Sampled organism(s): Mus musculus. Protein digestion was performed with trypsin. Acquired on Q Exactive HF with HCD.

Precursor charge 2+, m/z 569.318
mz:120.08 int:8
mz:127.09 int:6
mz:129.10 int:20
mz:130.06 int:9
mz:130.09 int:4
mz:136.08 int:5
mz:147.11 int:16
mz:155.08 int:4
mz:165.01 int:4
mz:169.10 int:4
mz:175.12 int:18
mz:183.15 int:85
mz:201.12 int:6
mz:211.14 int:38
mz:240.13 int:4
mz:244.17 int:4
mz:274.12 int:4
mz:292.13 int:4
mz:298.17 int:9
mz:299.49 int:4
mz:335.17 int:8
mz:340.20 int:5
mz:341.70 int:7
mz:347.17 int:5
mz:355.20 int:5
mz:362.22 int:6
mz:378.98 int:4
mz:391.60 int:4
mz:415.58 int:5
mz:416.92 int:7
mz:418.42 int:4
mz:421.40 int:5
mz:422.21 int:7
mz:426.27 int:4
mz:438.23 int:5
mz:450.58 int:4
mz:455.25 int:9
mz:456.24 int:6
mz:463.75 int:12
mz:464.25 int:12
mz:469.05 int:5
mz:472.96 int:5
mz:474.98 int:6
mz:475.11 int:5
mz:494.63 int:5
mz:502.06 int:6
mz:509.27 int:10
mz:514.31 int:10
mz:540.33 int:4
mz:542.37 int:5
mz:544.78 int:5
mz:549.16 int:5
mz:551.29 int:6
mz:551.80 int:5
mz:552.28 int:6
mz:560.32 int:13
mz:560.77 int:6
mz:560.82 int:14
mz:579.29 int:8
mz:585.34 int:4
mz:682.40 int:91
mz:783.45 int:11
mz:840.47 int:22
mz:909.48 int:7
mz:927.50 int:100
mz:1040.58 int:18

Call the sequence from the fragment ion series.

Precursor (2+) at m/z 569.318: neutral mass 1136.621 Da.

With water plus a proton (19.018) as the starting point, the y ladder from the C-terminus reads:
y1 175.12: +156.10 = R
y? 514.31: +339.19 = residues left unassigned
y? 585.34: +71.03 = A
y? 682.40: +97.06 = P
y? 783.45: +101.05 = T
y? 840.47: +57.02 = G
y? 927.50: +87.03 = S
y? 1040.58: +113.08 = L/I
Remaining mass between the last y ion and MH+: 97.05 = P

We read the b series from the N-terminus, starting from a proton (1.007):
b2 211.14: +210.13 = a gap that fits L/I + P (order open)
b3 298.17: +87.03 = S
b4 355.20: +57.03 = G
b5 456.24: +101.04 = T

The steps fix PLSGTPA(339.19 Da)R, where a mass stands for residues that they leave open. L stands for leucine or isoleucine, which have the same mass.

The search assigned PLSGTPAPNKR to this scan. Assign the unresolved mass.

The gap of 339.19 is PNK, calculated 339.191.
The peptide's calculated mass is 1136.630 Da.

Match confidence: almost certain, 99%
Fragment matches: {"169.10": "PA internal", "175.12": "y(1)", "183.15": "a(2)", "201.12": "LS internal", "211.14": "b(2)", "298.17": "b(3)", "340.20": "PNK internal", "341.70": "y(6)++", "355.20": "b(4)", "438.23": "b(5)-H2O", "455.25": "y(9)-H2O++", "456.24": "b(5)", "464.25": "y(9)++", "514.31": "y(4)", "560.32": "prec-H2O++", "560.82": "prec-H2O++ isotope", "585.34": "y(5)", "682.40": "y(6)", "783.45": "y(7)", "840.47": "y(8)", "909.48": "y(9)-H2O", "927.50": "y(9)", "1040.58": "y(10)"}